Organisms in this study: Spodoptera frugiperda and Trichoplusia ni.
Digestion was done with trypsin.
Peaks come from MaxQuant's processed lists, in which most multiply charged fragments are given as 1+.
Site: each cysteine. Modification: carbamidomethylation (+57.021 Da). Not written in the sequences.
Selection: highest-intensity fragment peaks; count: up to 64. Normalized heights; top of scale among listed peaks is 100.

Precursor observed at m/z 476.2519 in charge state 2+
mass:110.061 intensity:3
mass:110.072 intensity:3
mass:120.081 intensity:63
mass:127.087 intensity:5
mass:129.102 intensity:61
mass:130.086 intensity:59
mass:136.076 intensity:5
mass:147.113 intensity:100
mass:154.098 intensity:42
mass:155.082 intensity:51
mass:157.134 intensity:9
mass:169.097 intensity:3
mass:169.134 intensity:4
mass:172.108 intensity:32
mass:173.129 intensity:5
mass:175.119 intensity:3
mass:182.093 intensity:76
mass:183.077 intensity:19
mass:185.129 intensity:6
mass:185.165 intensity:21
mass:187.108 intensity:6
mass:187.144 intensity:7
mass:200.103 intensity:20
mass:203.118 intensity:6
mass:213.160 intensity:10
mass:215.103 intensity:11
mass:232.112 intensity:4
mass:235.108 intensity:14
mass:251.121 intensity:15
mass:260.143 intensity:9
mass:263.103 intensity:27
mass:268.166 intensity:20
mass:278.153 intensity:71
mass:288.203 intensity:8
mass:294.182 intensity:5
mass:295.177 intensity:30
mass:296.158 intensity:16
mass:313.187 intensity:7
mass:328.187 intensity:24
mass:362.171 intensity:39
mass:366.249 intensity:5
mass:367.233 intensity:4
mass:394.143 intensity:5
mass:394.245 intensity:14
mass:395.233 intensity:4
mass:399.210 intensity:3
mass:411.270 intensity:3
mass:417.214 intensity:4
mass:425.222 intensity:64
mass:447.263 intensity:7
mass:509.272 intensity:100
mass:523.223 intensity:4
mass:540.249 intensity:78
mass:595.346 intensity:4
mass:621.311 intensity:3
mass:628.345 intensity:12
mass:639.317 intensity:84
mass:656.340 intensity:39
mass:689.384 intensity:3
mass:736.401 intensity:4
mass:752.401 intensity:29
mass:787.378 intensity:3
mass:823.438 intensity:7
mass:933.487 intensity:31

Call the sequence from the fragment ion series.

Precursor m/z 476.2519 at 2+ works out to 950.489 Da neutral mass.

y series, C-terminal residue first, counted from water plus a proton (19.018):
y1 147.113: +128.095 = K
y2 278.153: +131.040 = M
y3 425.222: +147.069 = F
y4 540.249: +115.027 = D
y5 639.317: +99.068 = V
y6 752.401: +113.084 = L/I
y7 823.438: +71.037 = A
Difference between MH+ and the last y ion: 128.06 = Q

b-ion series, N-terminus onward, starting at 1.007 (a proton):
b2 200.103: +199.096 = a gap (could be A + Q, in either order)
b3 313.187: +113.084 = L/I

Calculated mass 950.490 Da; matched peptide QAIVDFMK. Telling L from I takes more than these masses.

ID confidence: very strong, 99%
Ions assigned: 147.11: y1+; 278.15: y2+; 425.22: y3+; 540.25: y4+; 639.32: y5+; 752.40: y6+; 823.44: y7+; 200.10: b2+; 313.19: b3+; 129.10: y1-H2O+; 130.09: y1-NH3+; 260.14: y2-H2O+; 523.22: y4-NH3+; 621.31: y5-H2O+; 182.09: b2-H2O+; 183.08: b2-NH3+; 295.18: b3-H2O+; 296.16: b3-NH3+; 394.25: b4-H2O+; 395.23: b4-NH3+; 509.27: b5-H2O+; 656.34: b6-H2O+; 787.38: b7-H2O+; 172.11: a2+; 157.13: internal-AI-CO; 185.13: internal-AI; 185.17: internal-IV-CO; 187.11: internal-VD-CO; 213.16: internal-IV; 215.10: internal-VD; 235.11: internal-DF-CO; 263.10: internal-DF; 328.19: internal-IVD; 362.17: internal-VDF; 394.14: internal-DFM; 120.08: immonium F